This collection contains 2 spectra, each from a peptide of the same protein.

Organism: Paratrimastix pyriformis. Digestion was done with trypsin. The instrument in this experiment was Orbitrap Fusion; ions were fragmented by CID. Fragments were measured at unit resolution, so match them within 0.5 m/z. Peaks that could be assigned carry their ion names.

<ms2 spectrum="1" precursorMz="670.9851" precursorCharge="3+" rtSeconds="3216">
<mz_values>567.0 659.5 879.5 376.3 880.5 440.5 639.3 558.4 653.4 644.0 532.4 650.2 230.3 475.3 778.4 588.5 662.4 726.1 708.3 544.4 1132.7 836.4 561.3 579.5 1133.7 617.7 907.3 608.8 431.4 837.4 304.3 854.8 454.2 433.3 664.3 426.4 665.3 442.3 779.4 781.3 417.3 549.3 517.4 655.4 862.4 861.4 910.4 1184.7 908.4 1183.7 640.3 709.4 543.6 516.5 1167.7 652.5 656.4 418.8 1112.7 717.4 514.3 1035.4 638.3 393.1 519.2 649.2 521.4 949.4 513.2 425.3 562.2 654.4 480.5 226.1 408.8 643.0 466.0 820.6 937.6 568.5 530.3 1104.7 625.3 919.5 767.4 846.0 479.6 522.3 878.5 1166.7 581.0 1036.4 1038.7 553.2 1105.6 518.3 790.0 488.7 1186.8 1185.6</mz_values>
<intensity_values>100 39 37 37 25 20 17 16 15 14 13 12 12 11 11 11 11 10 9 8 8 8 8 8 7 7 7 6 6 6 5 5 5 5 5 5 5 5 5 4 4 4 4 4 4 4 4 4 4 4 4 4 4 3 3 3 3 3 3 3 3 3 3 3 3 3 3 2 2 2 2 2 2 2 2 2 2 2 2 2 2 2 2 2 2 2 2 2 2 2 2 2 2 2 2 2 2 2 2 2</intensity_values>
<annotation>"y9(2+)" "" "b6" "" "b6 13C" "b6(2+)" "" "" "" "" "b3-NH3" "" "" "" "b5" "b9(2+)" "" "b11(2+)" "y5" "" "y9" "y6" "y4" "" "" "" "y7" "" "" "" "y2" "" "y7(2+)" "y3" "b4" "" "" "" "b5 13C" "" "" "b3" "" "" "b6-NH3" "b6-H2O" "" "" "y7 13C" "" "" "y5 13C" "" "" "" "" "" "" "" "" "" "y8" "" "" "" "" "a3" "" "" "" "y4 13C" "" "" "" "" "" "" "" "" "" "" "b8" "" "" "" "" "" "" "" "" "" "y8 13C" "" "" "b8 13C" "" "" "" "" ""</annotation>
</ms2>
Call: (tmt)-GYVDNTPQAQM(ox)QEER
Confidence in the match: 99%
Other possibilities: nothing close

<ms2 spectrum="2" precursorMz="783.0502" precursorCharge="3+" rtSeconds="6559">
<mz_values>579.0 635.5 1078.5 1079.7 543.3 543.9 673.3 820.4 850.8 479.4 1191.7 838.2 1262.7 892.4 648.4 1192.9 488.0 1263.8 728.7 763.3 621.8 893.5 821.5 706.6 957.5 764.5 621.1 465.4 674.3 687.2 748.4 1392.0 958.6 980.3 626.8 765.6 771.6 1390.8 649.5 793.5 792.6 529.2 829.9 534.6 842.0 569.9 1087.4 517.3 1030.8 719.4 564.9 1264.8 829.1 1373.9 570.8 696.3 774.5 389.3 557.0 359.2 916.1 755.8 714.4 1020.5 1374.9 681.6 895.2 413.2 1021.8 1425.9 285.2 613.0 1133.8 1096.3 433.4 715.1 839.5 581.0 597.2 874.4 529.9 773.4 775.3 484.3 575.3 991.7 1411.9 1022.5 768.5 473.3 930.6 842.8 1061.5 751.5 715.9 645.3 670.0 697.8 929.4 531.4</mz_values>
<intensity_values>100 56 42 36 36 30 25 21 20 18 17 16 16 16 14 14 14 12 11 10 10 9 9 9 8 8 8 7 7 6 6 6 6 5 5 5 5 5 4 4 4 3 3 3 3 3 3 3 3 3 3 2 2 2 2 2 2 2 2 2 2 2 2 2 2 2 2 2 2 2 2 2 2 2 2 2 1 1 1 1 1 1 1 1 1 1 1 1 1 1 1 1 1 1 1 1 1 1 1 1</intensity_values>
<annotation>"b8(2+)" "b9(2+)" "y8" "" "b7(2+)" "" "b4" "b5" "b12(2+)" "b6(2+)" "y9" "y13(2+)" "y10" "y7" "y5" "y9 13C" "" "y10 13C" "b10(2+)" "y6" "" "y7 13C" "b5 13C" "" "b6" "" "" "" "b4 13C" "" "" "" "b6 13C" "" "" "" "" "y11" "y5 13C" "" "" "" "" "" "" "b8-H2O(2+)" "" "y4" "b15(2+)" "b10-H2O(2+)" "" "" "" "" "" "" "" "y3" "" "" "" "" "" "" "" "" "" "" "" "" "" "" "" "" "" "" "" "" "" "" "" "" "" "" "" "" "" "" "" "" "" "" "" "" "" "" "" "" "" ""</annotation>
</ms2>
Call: (tmt)-ENAEFHQAIWEDMQTLR
Confidence in the match: 99%
Other possibilities: nothing close

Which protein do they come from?
glutamate--tRNA ligase (PAPYR_6554, A0ABQ8UM84).

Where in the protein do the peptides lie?
ENAEFHQAIWEDMQTLR (289-305), GYVDNTPQAQMQEER (334-348).

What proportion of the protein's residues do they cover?
32/756 residues (4%).